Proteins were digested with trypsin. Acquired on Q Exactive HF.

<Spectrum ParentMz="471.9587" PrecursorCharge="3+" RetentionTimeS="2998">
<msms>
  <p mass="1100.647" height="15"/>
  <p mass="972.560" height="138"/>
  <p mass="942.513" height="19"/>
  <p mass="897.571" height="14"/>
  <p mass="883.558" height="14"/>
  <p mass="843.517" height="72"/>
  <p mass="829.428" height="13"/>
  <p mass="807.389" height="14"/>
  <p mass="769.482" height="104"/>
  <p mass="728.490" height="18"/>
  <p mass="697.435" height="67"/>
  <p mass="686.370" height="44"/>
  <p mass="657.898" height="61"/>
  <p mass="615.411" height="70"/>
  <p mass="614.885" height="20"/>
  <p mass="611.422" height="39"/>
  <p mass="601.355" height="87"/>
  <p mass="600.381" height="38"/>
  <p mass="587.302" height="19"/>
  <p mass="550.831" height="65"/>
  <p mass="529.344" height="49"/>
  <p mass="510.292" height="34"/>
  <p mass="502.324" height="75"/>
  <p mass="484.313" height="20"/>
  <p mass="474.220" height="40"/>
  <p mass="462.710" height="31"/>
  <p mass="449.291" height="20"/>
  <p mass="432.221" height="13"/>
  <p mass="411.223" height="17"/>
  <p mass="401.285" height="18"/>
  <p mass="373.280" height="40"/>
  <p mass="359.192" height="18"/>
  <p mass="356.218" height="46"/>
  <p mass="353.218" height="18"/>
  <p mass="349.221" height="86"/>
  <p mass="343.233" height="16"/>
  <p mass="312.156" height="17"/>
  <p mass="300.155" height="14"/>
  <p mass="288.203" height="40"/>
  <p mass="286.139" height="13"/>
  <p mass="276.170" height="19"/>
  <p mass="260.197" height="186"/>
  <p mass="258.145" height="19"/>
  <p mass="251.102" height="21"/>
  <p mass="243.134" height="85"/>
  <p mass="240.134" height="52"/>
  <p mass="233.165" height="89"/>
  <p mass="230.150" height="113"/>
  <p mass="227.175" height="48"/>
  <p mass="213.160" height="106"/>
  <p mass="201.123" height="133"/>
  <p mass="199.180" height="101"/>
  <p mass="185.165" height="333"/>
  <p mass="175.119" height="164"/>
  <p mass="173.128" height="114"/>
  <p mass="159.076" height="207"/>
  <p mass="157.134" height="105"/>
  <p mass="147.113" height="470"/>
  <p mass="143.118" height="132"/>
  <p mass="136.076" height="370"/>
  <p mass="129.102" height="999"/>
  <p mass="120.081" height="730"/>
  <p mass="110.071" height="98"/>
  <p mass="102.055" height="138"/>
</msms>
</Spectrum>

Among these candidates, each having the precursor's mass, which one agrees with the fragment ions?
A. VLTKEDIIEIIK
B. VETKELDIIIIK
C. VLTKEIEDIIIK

(A)
b and y ions with a match: 14 for A, 5 for B and 10 for C.

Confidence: 0.99
Identified fragments: imm E 102.06, y1-H2O 129.10, y1 147.11, a2 185.17, b2 213.16, y2 260.20, internal-LTK 343.23, internal-IIE 356.22, internal-TKE 359.19, y3 373.28, internal-TKED 474.22, y4-H2O 484.31, y4 502.32, y9++ 550.83, y10++ 601.36, y5 615.41, y11++ 657.90, b6 686.37, y6 728.49, y7 843.52, y8 972.56, y9 1100.65